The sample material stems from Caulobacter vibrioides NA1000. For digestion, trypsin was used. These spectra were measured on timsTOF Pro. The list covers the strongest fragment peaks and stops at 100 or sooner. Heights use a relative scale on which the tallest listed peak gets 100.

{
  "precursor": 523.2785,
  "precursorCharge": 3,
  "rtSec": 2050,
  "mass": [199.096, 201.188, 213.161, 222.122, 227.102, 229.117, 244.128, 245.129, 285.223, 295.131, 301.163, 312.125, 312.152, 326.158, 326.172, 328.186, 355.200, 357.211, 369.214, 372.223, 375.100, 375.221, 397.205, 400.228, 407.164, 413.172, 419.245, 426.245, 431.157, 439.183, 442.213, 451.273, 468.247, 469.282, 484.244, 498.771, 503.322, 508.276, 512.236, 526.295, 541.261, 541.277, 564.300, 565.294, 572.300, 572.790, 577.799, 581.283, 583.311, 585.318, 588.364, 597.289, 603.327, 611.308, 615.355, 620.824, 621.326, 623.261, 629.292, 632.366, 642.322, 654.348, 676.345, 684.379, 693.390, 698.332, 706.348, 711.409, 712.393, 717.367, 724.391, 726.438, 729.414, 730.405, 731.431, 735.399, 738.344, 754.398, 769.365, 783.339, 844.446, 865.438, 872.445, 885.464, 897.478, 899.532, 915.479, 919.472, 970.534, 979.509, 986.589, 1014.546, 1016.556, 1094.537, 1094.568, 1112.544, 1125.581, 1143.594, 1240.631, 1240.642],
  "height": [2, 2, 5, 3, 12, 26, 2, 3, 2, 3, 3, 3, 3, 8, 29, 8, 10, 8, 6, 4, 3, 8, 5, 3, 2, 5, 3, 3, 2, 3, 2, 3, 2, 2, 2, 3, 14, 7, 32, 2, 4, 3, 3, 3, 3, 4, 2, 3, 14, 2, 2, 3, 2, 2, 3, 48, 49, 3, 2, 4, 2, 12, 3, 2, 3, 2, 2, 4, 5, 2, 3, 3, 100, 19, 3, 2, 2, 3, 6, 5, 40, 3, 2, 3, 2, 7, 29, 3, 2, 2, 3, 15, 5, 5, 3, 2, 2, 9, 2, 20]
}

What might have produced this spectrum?
LDVPEVADPEKLDK
P(correct): 99%

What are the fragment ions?
int PE 227.102, b2 229.117, y2-H2O 244.128, int VPE 326.172, b3 328.186, int PEK 355.200, y3-H2O 357.211, y3 375.221, y9-H2O++ 498.771, y4 503.322, int PEVAD 512.236, y10++ 572.300, int PEKLD 583.311, y11++ 620.824, y11++ M+1 621.326, y5 632.366, y6-H2O 711.409, y6-NH3 712.393, b7 724.391, y6 729.414, y7 844.446, y8-H2O 897.478, y8 915.479, y9 1014.546, y10-H2O 1125.581, y10 1143.594, y11 1240.642